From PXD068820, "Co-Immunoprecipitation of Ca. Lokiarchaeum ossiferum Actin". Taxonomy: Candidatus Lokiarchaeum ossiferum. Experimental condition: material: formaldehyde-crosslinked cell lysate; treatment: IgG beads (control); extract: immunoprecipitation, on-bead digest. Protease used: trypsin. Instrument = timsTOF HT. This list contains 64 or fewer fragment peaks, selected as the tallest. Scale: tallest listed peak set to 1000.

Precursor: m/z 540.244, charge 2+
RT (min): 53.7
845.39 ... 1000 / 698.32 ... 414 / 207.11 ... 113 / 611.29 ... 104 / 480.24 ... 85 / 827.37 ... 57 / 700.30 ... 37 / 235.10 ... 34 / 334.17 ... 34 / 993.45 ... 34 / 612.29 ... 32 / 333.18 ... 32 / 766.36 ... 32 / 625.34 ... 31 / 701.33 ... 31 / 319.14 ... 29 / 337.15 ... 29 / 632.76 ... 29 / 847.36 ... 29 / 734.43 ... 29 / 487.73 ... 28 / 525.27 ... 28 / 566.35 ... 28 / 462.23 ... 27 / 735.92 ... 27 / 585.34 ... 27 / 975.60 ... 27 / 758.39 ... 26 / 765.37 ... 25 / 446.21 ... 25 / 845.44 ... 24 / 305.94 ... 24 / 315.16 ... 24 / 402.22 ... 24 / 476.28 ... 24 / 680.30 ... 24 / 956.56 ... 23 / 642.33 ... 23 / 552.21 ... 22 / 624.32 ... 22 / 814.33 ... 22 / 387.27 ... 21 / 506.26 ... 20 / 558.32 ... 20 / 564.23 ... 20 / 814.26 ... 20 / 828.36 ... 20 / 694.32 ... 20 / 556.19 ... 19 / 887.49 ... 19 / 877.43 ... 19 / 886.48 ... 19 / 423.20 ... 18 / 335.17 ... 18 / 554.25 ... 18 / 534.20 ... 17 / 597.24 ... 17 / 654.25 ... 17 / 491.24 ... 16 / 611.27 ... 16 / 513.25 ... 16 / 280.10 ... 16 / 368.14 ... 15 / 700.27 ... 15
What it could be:
- SFFSMFGEK [0.99]
Modifications: none | Formula: C51H70N10O14S | Intensity explained: 61% | Cleavages seen: 5 of 8 | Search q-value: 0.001 | Protein match: GTP-binding protein (NEF87_001487, A0ABY6HS36) | Location: 45-53 | Species: Candidatus Lokiarchaeum | Precursor neutral mass: 1078.473 Da | Order not fixed by the main ion series: S1-F2, G7-K9
Peak labels:
- 207.11: a2+
- 333.18: y3+
- 423.20: y7++
- 462.23: y4-H2O+
- 480.24: y4+
- 487.73: y8-H2O++
- 611.29: y5+
- 680.30: y6-H2O+
- 698.32: y6+
- 827.37: y7-H2O+
- 828.36: y7-NH3+
- 845.39: y7+